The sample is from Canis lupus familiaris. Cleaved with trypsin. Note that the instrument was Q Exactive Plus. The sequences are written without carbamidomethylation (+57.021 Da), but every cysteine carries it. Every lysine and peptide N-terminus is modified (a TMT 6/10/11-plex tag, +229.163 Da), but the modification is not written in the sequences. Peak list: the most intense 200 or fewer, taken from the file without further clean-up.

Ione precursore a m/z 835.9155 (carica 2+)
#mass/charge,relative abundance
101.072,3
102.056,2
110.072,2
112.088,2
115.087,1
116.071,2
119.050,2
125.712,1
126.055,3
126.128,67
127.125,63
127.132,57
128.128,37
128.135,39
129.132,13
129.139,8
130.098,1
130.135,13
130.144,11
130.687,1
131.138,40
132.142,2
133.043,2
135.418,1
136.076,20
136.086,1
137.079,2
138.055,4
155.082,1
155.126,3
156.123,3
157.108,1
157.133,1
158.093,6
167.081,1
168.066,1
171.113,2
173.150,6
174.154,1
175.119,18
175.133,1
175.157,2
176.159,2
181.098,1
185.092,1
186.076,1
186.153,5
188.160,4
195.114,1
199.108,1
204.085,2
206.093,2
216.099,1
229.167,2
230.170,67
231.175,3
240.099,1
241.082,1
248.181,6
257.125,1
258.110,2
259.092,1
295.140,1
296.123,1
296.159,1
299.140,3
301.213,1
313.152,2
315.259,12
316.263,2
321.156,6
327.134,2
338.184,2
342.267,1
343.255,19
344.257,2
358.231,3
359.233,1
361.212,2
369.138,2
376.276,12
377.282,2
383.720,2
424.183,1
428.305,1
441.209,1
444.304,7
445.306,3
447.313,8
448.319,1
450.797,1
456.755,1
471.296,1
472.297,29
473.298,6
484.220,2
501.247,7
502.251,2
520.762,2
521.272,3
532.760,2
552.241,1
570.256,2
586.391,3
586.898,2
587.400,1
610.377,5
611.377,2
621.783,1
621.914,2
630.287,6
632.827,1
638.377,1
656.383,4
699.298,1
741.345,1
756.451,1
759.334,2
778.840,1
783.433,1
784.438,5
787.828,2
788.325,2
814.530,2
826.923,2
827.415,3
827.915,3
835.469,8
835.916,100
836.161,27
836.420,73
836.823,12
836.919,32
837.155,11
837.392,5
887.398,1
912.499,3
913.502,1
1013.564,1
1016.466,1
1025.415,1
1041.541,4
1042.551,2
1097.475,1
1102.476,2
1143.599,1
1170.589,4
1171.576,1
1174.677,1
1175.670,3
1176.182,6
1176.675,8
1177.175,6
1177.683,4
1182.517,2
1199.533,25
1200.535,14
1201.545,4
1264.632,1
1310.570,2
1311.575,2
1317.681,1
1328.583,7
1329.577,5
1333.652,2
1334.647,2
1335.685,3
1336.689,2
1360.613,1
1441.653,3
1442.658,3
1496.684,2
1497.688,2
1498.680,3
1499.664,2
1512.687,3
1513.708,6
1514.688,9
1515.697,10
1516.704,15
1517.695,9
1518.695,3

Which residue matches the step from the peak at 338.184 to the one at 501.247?
The separation is 163.063, consistent with tyrosine (Y) at residue mass 163.063.

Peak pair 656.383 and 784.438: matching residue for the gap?
Spacing 128.055 -> glutamine (Q), residue mass 128.059.

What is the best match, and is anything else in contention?
LEPSQQEEYYR
ID confidence: firm

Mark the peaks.
101.07 [imm Q], 102.06 [imm E], 112.09 [imm R-NH3], 126.13 [tag reporter], 127.13 [tag reporter], 127.13 [tag reporter], 128.13 [tag reporter], 128.14 [tag reporter], 129.13 [tag reporter], 129.14 [tag reporter], 130.14 [tag reporter], 130.14 [tag reporter], 131.14 [tag reporter], 132.14 [tag reporter 13C], 136.08 [imm Y], 137.08 [imm Y 13C], 157.11 [y1-H2O], 158.09 [y1-NH3], 167.08 [int(PS-H2O)], 175.12 [y1], 185.09 [int(PS)], 216.10 [int(SQ)], 230.17 [intact tag], 231.18 [intact tag 13C], 240.10 [int(QE-H2O)], 241.08 [int(EE-H2O)], 257.13 [int(QQ)], 258.11 [int(QE)], 259.09 [int(EE)], 295.14 [int(PSQ-H2O)], 299.14 [int(YY-CO)], 313.15 [int(PSQ)], 315.26 [a1], 316.26 [a1 13C], 321.16 [y2-NH3], 327.13 [int(YY)], 338.18 [y2], 343.26 [b1], 344.26 [b1 13C], 441.21 [int(PSQQ)], 444.30 [a2], 445.31 [a2 13C], 472.30 [b2], 473.30 [b2 13C], 484.22 [y3-NH3], 501.25 [y3], 502.25 [y3 13C], 570.26 [int(PSQQE)], 630.29 [y4], 638.38 [b4-H2O], 656.38 [b4], 699.30 [int(PSQQEE)], 756.45 [a5], 759.33 [y5], 784.44 [b5], 826.92 [p-H2O++], 827.42 [p-NH3++], 827.92 [p-NH3++ 13C], 835.92 [p++], 836.42 [p++ 13C], 836.92 [p++ 13C2], 887.40 [y6], 912.50 [b6], 913.50 [b6 13C], 1041.54 [b7], 1042.55 [b7 13C], 1102.48 [y8], 1170.59 [b8], 1182.52 [y9-NH3], 1199.53 [y9], 1200.54 [y9 13C], 1201.55 [y9 13C2], 1310.57 [y10-H2O], 1311.58 [y10-H2O 13C], 1328.58 [y10], 1329.58 [y10 13C], 1333.65 [b9], 1334.65 [b9 13C], 1496.68 [b10], 1497.69 [b10 13C], 1498.68 [b10 13C2]

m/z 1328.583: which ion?
Assignment for m/z 1328.583: y10, i.e. the last 10 residues (EPSQQEEYYR), charge 1+.